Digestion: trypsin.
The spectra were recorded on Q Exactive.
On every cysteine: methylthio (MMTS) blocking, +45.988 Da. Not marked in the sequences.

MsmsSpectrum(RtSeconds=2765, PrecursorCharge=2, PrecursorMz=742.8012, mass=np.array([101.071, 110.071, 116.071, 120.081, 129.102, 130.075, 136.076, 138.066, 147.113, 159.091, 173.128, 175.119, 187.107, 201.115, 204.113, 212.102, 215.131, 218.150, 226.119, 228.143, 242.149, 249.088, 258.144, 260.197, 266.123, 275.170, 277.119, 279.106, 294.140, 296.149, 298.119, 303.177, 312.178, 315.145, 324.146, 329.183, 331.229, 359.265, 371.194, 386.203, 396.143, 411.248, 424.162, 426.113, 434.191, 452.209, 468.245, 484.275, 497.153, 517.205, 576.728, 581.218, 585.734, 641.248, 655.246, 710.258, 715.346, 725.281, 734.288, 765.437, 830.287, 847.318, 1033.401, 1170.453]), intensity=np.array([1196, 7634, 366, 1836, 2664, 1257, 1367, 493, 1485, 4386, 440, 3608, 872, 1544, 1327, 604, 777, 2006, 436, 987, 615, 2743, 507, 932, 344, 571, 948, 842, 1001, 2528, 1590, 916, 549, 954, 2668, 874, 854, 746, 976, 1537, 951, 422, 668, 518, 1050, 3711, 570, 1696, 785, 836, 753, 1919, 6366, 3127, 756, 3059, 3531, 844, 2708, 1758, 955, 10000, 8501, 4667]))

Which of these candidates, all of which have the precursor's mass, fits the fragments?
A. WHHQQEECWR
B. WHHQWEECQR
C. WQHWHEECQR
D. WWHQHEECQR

Chosen: C (WQHWHEECQR).

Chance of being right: 99%
Peak labels:
y1	175.12
y2	303.18
y4	581.22
y5	710.26
y6	847.32
y6++	424.16
y7	1033.40
y7++	517.21
y8	1170.45
y8++	585.73
b2	315.15
b3	452.21
y6-NH3	830.29
y8-H2O++	576.73
y9-NH3++	641.25
b2-NH3	298.12
b3-H2O	434.19
prec-NH3++	734.29
internal QH	266.12
internal HW-CO	296.15
internal HW	324.15
Imm-Q	101.07
Imm-H	110.07
Imm-W	159.09